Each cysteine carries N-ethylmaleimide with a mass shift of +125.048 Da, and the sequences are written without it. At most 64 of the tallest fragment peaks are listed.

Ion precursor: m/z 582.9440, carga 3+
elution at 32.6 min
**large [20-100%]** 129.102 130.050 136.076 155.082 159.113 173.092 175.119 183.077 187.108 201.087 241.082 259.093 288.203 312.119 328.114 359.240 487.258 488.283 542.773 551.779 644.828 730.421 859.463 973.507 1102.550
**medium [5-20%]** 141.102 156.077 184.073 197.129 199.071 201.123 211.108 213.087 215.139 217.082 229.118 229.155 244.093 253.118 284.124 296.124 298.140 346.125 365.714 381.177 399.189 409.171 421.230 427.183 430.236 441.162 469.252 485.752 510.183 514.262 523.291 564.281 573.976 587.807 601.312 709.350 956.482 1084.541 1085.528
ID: EAEESVENEK(+114.04)EAIR
Est. probability: 0.99
Close rivals: none close
Calculated monoisotopic mass: 1745.8068 Da
Precursor error: +1.9 ppm
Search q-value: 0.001
Taxon: Caenorhabditis elegans
Assigned peaks: 159.113 [int. SV-CO], 173.092 [a(2)], 175.119 [y(1)], 183.077 [b(2)-H2O], 187.108 [int. SV], 199.071 [int. ES-H2O], 201.087 [b(2)], 201.123 [int. VE-CO], 211.108 [int. VE-H2O], 217.082 [int. ES], 229.118 [int. VE], 241.082 [int. EE-H2O], 244.093 [int. EN], 259.093 [int. EE], 288.203 [y(2)], 312.119 [b(3)-H2O], 328.114 [int. EES-H2O], 346.125 [int. EES], 359.240 [y(3)], 365.714 [y(5)++], 421.230 [y(6)-H2O++], 430.236 [y(6)++], 441.162 [b(4)-H2O], 487.258 [y(7)++], 488.283 [y(4)], 542.773 [y(8)-H2O++], 551.779 [y(8)++], 601.312 [y(9)++], 644.828 [y(10)++], 709.350 [y(11)++], 730.421 [y(5)], 859.463 [y(6)], 956.482 [y(7)-NH3], 973.507 [y(7)], 1084.541 [y(8)-H2O], 1085.528 [y(8)-NH3], 1102.550 [y(8)]

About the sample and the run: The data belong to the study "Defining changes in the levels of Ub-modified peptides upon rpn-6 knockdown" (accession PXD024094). The biological source of the sample is Caenorhabditis elegans. Experimental condition: material: whole worms; genotype: wild type; time: day 5 of adulthood; extract: diGly (K-ε-GG) peptide enrichment; treatment: vector RNAi (control). The enzyme used for digestion was trypsin. How were the spectra acquired? On Q Exactive HF, using HCD.